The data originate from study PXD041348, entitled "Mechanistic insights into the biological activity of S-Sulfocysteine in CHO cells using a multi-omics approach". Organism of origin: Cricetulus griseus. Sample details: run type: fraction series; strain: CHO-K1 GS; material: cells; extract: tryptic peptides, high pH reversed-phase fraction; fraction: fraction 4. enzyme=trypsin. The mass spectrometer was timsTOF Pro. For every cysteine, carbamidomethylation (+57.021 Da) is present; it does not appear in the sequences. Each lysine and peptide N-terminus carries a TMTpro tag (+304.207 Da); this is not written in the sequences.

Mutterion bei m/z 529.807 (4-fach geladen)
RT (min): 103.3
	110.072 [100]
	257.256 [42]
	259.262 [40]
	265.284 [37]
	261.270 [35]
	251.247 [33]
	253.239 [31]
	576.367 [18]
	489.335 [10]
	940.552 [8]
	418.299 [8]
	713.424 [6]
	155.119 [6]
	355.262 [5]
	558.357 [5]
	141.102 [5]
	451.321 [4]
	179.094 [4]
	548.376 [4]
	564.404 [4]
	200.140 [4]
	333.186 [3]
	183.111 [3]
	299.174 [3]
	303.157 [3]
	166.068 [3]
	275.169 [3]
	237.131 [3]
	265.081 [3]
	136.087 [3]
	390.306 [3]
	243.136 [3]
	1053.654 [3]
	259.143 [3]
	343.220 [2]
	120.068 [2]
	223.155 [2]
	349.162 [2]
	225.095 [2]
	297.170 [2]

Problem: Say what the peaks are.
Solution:
451.321	y1
564.404	y2
418.299	b1
489.335	b2
576.367	b3
713.424	b4
940.552	b6
558.357	b3-H2O
390.306	a1
548.376	a3
110.072	H immonium

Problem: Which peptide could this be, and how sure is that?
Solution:
1) LASHLNLAMCHLK | 99%

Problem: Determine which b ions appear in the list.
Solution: b1, b2, b3, b4 and b6.

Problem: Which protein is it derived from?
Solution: peptidylprolyl isomerase (A0A8C2MV34), residues 319 to 331 (not unique: other genes encoding it, 2).